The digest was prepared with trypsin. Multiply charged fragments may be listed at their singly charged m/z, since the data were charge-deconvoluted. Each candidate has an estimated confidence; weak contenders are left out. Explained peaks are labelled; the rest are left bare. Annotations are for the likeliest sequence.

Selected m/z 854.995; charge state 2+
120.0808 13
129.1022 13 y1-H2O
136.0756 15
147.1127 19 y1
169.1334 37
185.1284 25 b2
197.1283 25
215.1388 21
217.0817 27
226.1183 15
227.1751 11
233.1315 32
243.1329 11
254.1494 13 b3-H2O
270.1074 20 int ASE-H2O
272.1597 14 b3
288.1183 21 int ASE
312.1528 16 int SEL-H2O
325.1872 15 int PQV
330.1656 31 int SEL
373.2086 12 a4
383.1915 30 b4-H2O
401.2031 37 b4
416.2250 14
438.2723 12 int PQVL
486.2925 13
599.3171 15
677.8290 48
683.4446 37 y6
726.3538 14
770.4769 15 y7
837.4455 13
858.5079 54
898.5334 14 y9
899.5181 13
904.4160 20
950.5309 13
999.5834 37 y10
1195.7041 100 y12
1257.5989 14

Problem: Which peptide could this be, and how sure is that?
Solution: LASELPVTGASPQVLVK 99%